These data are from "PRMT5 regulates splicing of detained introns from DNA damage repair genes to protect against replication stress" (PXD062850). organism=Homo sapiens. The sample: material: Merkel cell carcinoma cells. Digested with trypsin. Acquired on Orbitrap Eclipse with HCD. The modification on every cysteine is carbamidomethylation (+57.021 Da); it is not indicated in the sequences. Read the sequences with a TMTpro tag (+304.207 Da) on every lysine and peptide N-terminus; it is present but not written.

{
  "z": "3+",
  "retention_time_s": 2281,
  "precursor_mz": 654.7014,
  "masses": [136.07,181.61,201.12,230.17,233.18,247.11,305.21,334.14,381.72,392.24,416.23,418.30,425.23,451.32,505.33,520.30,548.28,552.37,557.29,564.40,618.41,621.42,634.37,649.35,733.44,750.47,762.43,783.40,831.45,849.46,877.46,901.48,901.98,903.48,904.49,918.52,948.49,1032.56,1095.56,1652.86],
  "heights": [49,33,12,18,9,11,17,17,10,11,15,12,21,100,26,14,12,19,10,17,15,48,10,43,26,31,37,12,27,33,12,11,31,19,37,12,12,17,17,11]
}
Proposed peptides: {"SQELSYTVEGLK": "high"}
Modifications: only the fixed ones | Elemental formula: C75[13C]14H146N16[15N]4O28 | Calculated monoisotopic mass: 1961.0967 Da | Mass error: -7.3 ppm | Intensity explained: 54% | Backbone bonds with an ion: 9 of 11 | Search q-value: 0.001 | Source protein: Usherin (USH2A, O75445) | Position in protein: 1424-1435 | Neutral mass: 1961.082 Da
Identified fragments: y1 451.32 | imm. Y 136.07 | y3 621.42 | b3 649.35 | b4 762.43 | b5 849.46 | y4 750.47 | b5-H2O 831.45 | y4-NH3 733.44 | b7-H2O 1095.56 | y2 564.40 | intact tag 305.21 | b2 520.30 | LS internal 201.12 | b1 392.24